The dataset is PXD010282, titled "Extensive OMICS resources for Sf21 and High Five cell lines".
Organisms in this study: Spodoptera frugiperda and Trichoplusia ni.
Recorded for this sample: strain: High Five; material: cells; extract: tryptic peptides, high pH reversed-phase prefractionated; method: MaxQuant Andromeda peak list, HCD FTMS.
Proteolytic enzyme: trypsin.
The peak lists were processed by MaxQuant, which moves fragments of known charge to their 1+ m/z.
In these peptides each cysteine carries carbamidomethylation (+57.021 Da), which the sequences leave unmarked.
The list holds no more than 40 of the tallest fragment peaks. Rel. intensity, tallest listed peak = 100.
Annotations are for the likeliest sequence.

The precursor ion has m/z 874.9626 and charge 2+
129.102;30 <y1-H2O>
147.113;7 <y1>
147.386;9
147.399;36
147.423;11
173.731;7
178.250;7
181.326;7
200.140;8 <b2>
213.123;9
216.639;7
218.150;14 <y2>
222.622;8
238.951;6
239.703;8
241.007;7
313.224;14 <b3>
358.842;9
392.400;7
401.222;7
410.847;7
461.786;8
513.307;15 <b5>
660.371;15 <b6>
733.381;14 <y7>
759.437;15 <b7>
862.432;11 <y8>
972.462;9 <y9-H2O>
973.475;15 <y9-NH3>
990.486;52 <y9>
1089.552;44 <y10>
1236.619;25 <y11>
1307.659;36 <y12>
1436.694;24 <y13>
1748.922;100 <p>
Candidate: KAIEAFVQESNSNIAK - 99%
PTMs: none
Formula: C76H125N21O26
Calculated mass: 1747.9105 Da
Error: +0.1 ppm
Bonds covered: 10 of 15
Protein match: ATP synthase subunit d, mitochondrial (LOC113498054, A0A7E5W0A6)
Residues: 98-113
Measured neutral mass: 1747.911 Da
Order not shown by the fragments: K1-A2, S10-I14